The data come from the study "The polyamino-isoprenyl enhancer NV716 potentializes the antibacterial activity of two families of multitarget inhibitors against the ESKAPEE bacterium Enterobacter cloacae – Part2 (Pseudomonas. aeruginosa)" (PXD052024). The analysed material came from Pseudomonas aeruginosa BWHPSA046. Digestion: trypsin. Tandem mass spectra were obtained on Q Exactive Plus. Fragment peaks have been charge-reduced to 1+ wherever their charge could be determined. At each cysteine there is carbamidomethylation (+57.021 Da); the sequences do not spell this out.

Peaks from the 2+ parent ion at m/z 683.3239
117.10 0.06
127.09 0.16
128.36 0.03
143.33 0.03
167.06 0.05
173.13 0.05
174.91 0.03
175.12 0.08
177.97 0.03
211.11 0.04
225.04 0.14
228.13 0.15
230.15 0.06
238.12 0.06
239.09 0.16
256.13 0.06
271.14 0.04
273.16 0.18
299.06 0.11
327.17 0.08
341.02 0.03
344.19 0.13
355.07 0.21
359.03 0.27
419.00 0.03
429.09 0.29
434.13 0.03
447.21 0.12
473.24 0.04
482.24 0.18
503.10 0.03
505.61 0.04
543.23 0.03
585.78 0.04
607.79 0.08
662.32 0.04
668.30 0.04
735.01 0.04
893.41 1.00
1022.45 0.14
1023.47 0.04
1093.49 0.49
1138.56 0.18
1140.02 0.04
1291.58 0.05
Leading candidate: TK[+43.0058]AEPQADGSYR
Confidence: fairly high, 85%
Mods: carbamylation on K2
Backbone bonds with an ion: 6 of 11
Ion assignments:
175.12	y1
482.24	y4
668.30	y6
893.41	y8
447.21	y8(2+)
1022.45	y9
1093.49	y10
273.16	b2
344.19	b3
473.24	b4
256.13	b2-NH3
327.17	b3-NH3